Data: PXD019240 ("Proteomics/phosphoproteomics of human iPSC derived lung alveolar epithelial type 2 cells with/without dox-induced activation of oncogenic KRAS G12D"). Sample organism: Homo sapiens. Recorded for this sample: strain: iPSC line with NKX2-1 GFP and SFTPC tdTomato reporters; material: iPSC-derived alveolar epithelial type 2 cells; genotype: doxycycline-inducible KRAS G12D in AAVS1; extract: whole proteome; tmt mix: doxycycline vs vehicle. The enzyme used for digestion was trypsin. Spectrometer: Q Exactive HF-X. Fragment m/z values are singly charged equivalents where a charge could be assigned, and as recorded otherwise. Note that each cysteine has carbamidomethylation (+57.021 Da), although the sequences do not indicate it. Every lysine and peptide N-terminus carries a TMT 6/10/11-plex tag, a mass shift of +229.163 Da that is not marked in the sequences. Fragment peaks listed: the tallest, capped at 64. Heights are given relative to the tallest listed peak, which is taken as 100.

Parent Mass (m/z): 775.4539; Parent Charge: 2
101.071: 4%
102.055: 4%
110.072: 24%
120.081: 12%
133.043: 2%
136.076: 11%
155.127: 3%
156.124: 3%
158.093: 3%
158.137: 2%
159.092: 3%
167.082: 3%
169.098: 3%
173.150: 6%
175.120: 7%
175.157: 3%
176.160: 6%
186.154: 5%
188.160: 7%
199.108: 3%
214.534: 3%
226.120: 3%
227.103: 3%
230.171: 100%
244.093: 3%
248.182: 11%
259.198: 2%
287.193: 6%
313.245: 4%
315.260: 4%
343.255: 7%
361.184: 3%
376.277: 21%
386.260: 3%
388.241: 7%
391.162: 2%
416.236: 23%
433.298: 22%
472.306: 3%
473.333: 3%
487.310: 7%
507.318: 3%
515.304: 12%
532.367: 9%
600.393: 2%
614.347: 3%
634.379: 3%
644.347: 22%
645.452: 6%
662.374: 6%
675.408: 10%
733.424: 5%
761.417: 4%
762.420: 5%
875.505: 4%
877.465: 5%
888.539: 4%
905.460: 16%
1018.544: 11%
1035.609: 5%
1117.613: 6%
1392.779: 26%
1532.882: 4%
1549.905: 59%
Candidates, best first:
1. GEVFNELVGK (99%)
Precursor mass error: +1.0 ppm
Matched intensity: 60%
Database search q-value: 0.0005
From protein: Integrin beta-1 (ITGB1, P05556)
Taxon: Homo sapiens
Observed mass: 1548.893 Da
Order not fixed by the main ion series: N5-E6
Fragment matches:
102.055	immonium E
120.081	immonium F
230.171	intact tag
259.198	a1
287.193	b1
376.277	y1
388.241	a2
391.162	int. FNE
416.236	b2
433.298	y2
487.310	a3
515.304	b3
532.367	y3
634.379	a4
645.452	y4
662.374	b4
877.465	a6
888.539	y6
905.460	b6
1018.544	b7
1035.609	y7
1117.613	b8
1549.905	precursor